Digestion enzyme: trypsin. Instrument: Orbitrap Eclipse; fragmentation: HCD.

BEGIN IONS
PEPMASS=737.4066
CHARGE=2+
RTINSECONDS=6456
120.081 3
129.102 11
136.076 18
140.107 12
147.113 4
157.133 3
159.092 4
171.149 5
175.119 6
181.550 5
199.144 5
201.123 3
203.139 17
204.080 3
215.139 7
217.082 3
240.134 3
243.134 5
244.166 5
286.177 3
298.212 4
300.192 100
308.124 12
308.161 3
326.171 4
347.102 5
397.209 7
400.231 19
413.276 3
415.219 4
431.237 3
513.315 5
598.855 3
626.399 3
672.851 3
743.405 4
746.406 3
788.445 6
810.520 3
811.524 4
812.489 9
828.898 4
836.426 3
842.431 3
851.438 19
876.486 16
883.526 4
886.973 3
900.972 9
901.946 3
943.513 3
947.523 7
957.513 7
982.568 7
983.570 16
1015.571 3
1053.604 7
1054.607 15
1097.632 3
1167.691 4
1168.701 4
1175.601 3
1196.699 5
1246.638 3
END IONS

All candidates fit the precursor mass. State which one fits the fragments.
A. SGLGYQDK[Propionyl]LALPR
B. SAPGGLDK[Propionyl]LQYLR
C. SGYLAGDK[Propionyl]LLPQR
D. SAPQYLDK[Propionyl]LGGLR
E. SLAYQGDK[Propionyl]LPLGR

C, sequence SGYLAGDK[Propionyl]LLPQR.

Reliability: highly likely
Fragment assignments: Y immonium (136.076), y1 (175.119), b3 (308.124), y3 (400.231), y4 (513.315), y5 (626.399), y6 (810.520), y8 (982.568), y9 (1053.604)